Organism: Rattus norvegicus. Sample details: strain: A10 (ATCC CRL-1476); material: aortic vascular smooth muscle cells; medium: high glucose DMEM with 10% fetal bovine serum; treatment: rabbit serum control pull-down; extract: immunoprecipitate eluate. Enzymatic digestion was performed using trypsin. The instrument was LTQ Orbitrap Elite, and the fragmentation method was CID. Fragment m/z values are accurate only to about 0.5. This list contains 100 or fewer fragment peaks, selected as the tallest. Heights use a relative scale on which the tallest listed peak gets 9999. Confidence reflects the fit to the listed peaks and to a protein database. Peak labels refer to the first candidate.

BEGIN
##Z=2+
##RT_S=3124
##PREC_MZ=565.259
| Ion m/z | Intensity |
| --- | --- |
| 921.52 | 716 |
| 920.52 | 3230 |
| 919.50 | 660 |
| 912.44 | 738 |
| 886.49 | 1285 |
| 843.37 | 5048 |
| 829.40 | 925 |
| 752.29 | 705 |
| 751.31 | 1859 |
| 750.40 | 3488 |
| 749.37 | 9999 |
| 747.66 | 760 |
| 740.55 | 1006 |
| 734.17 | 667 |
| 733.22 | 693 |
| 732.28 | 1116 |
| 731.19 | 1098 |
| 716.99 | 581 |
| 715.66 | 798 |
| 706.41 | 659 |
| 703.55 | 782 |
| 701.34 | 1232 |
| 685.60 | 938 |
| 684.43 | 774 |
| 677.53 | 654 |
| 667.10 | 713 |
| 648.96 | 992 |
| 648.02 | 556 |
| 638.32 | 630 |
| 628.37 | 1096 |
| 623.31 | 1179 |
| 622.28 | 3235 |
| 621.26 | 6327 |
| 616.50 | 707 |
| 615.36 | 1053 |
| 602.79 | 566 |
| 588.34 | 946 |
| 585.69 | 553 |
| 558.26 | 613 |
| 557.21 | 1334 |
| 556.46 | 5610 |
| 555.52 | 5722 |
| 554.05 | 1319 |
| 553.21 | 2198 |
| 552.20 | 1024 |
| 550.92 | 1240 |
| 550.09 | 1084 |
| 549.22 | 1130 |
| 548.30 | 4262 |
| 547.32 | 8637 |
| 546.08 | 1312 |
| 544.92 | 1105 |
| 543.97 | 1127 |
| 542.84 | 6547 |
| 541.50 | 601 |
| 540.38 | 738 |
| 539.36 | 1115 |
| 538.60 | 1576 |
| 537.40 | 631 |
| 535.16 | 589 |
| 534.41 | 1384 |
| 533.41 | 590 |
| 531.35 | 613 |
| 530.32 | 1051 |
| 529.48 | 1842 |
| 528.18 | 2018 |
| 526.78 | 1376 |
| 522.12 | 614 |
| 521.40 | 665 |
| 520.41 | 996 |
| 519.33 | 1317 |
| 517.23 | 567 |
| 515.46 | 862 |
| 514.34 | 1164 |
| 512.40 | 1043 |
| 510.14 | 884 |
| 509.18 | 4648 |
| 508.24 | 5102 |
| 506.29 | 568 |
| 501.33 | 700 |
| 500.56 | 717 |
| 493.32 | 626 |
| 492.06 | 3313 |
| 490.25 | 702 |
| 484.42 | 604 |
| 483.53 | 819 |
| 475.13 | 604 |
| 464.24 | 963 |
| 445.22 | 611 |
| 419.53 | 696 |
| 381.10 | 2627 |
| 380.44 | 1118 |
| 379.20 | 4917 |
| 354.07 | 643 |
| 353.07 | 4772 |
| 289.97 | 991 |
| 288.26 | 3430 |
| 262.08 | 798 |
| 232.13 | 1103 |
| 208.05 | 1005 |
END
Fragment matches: 232.13 (y2 +GR), 379.20 (y3 +F), 508.24 (y4 +E), 621.26 (y5 +L), 749.37 (y6 +Q), 912.44 (y7 +Y), 381.10 (b2 +(+57.02)-C(+57.02)Y), 490.25 (y4-H2O), 492.06 (b3-NH3), 353.07 (a2), 750.40 (y6 13C)
Match: (+57.02)-C(+57.02)YQLEFGR, strong
Modifications: carbamidomethylation on the N-terminus and carbamidomethylation on C1; Elemental formula: C49H72N14O15S; Theoretical neutral mass: 1128.5022 Da; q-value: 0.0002; Protein match: Annexin (Anxa7, F7F6D1); Position in protein: 307-314; Neutral mass: 1128.503 Da; Order taken from the database: G7-R8